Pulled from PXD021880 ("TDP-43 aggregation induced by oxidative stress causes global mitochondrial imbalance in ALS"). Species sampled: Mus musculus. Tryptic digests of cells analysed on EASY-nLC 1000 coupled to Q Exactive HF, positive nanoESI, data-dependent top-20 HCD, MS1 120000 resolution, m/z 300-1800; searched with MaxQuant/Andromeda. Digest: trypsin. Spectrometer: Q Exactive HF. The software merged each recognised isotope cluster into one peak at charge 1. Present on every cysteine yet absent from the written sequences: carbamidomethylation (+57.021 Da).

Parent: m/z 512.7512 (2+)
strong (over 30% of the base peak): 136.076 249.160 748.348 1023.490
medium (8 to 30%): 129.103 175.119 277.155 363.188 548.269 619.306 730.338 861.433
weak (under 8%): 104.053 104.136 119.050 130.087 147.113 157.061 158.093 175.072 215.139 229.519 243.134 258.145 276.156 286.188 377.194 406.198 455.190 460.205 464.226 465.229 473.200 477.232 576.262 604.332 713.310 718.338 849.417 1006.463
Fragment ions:
ion	m/z
y1-H2O	129.103
y1-NH3	130.087
immonium Y	136.076
y1	147.113
LE-CO internal	215.139
LE internal	243.134
a2	249.160
y2-H2O	258.145
y2	276.156
b2	277.155
y3	363.188
b3	406.198
y4-NH3	460.205
b4	477.232
b5	548.269
y6	619.306
y7-H2O	730.338
y7	748.348
y8	861.433
Hits:
* YLEAANSEK [99%]
Share of listed intensity explained: 81%
Backbone bonds with an ion: 8 of 8
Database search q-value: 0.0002
Source protein: Predicted gene 15091 (Gm15091, B1AZM2)
Residues: 13-21
Precursor neutral mass: 1023.488 Da